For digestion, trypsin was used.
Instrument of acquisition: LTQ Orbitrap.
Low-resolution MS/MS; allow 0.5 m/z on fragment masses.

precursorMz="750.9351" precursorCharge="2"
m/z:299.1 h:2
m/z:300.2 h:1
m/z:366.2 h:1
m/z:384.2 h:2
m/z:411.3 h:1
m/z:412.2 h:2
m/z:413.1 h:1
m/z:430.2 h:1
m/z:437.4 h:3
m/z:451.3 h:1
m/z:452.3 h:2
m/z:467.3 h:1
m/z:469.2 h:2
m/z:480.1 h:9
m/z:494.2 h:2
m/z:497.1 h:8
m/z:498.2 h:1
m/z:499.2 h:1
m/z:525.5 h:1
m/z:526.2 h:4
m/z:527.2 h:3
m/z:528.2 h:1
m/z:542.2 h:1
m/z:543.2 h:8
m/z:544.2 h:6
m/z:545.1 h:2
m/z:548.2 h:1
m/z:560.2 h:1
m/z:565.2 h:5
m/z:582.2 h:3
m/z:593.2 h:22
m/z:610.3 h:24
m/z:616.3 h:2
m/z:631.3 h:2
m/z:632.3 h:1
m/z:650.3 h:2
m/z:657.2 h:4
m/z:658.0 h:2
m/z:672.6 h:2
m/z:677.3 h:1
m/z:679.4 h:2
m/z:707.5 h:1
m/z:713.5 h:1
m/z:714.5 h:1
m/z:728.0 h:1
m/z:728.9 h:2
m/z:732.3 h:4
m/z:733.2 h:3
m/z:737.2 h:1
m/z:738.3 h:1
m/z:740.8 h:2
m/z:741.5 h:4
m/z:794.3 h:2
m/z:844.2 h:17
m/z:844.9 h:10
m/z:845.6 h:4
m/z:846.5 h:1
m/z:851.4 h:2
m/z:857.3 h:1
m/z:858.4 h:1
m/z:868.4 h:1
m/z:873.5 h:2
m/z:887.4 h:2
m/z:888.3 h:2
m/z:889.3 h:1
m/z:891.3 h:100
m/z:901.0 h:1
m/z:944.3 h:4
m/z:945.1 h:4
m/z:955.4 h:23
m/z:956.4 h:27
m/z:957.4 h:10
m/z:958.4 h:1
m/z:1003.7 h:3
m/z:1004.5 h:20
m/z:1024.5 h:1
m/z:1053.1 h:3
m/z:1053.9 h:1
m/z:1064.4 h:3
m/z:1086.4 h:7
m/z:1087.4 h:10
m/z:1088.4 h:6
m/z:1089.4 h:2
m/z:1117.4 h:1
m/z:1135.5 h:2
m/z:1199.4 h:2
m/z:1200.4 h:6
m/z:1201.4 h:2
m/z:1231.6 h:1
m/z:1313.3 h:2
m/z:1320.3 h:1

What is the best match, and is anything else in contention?
GVINIIPGSGGVAGQR(+6)
Confidence in the match: 0.99

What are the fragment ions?
650.3 (y7), 891.3 (y10), 1004.5 (y11), 497.1 (b5), 610.3 (b6), 851.4 (b9), 1064.4 (b12), 480.1 (b5-NH3), 582.2 (a6), 593.2 (y6 or b6-NH3), 498.2 (b5 13C)

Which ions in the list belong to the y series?
y7, y10 and y11.

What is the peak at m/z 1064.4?
m/z 1064.4 is labelled b12, which refers to the first 12 residues (GVINIIPGSGGV), charge 1+.

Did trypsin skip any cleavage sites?
It has none.